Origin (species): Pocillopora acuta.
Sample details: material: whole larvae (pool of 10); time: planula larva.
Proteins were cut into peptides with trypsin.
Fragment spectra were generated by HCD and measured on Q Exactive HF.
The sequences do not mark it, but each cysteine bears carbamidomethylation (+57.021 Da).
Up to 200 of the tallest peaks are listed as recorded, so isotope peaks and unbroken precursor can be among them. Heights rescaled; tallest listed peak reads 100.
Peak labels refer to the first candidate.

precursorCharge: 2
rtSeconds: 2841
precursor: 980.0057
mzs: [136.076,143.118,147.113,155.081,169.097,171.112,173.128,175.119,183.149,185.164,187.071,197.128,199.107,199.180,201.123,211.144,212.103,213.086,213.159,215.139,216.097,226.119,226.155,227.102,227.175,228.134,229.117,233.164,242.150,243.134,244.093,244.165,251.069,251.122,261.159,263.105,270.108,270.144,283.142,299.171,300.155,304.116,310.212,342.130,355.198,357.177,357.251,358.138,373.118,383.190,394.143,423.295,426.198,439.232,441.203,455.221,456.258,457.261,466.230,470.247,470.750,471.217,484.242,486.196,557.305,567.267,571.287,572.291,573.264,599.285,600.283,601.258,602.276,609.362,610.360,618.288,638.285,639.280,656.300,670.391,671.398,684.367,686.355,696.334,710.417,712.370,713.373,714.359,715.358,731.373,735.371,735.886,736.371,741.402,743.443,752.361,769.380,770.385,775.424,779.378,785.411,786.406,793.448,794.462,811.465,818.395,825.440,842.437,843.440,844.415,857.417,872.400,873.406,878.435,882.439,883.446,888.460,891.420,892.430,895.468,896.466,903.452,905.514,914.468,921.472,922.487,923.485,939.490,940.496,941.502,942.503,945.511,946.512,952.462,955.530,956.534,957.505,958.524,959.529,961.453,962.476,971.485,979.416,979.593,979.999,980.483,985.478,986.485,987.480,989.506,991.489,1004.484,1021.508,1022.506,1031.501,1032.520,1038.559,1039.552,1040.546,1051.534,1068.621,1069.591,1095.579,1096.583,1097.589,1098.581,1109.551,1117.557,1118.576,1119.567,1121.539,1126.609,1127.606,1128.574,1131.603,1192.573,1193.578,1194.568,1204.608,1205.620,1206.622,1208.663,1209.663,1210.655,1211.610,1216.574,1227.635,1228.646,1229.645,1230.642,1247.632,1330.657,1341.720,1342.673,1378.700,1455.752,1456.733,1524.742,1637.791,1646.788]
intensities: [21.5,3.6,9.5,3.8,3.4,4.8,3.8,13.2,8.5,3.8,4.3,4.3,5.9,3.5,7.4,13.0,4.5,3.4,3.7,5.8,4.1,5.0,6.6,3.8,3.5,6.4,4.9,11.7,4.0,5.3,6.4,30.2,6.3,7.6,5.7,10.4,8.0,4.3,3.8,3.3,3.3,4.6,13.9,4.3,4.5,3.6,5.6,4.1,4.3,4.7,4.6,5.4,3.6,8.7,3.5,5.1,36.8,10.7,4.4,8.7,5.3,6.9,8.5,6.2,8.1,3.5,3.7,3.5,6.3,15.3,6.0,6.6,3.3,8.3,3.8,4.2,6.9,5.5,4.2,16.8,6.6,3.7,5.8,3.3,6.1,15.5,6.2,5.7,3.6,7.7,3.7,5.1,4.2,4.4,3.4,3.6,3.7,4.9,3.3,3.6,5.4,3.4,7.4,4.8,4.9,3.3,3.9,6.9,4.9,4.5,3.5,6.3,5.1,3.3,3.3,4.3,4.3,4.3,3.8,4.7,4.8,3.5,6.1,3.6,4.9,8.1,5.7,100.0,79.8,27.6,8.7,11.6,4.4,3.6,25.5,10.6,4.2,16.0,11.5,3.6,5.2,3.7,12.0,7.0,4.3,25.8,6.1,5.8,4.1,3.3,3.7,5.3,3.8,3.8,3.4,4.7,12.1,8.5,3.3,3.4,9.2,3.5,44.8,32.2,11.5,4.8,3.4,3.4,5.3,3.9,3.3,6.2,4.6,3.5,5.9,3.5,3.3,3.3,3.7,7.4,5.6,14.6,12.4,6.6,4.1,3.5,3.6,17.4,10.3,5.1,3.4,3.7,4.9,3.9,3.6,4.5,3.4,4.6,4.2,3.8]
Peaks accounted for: y1 147.113, y2 244.165, y3 357.251, y6 743.443, y8 955.530, y9 1068.621, y10 1228.646, y11 1341.720, y12 1455.752, b2 261.159, b6 618.288, b7 731.373, b8 891.420, b9 1004.484, b11 1216.574, y2-H2O 226.155, y10-NH3 1211.610, b6-NH3 601.258, b7-NH3 714.359, a2 233.164, precursor-NH3++ 971.485, b7-NH3 M+1 715.358, b8 M+1 892.430, y8 M+1 956.534, y10 M+1 1229.645, y10 M+2 1230.642
Proposed peptide: FLGGENLCLPDCILLPK (prob. 0.99)
Calculated mass: 1958.0005 Da; Bond coverage: 10 of 16; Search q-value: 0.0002; Neutral mass: 1957.997 Da; Residues whose order the peaks leave open: F1-L2, G3-E5, P10-D11, C12-L14